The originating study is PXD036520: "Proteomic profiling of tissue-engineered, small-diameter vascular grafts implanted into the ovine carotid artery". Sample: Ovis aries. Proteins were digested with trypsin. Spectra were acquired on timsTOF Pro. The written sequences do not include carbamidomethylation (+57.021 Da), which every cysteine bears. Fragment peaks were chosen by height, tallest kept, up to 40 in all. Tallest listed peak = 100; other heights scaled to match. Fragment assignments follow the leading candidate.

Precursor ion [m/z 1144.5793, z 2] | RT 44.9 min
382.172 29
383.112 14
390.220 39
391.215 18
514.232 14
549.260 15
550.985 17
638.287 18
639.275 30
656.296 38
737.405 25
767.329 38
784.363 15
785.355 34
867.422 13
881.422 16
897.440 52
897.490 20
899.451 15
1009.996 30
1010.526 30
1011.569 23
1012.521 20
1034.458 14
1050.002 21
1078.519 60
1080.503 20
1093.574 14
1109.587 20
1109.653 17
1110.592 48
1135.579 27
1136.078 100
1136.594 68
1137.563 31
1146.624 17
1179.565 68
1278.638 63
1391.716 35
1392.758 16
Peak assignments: y3 (390.22), y6 (737.41), y9 (1078.52), y10 (1179.57), y11 (1278.64), y12 (1391.72), b7 (656.30), b8 (784.36), b9 (897.44), b10 (1010.53), b11 (1109.59), b4-H2O (382.17), b7-H2O (638.29), b7-NH3 (639.28), b8-NH3 (767.33), precursor-H2O²⁺ (1135.58), precursor-NH3²⁺ (1136.08)
Top hit: QAAEQGAQIIVTPEDALYGWK
Probability correct: 90%
Mods: none
Elemental formula: C103H158N26O33
Calculated monoisotopic mass: 2287.1485 Da
Bonds covered: 8 of 20
Precursor neutral mass: 2287.144 Da
Order taken from the database: Q1-A7, P13-D15, A16-Y18, G19-K21